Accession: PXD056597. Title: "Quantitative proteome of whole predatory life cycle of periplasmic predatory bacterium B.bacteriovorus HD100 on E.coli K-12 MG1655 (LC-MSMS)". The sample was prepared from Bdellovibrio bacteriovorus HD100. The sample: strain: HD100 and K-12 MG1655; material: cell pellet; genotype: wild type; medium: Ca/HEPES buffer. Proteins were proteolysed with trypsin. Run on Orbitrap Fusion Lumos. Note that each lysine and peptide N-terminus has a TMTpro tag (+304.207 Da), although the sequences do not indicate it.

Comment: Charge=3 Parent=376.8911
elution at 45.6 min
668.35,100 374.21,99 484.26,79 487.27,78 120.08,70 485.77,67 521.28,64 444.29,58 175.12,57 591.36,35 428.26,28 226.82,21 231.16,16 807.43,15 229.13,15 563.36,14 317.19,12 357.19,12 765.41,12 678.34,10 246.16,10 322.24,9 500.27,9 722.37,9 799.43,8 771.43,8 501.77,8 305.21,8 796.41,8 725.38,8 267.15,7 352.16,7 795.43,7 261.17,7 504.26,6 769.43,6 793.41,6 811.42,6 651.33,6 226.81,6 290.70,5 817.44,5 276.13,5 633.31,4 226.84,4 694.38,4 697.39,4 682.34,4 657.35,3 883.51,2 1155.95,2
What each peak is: 175.12 y1 +R | 246.16 y2 +A | 317.19 y3 +A | 374.21 y4 +G | 521.28 y5 +F | 668.35 y6 +F | 231.16 b1²⁺ +R | 883.51 b5 | 229.13 y2-NH3 | 357.19 y4-NH3 | 504.26 y5-NH3 | 651.33 y6-NH3 | 591.36 b2-NH3 | 276.13 int FGA | 352.16 int FFG | 120.08 immonium F | 305.21 tag ion
Top candidate: RFFGAAR (99%)
Chemical formula: C46[13C]7H82N14[15N]2O11
Cleavages seen: 6 of 6
Species: Bdellovibrio bacteriovorus
Residues whose order the peaks leave open: none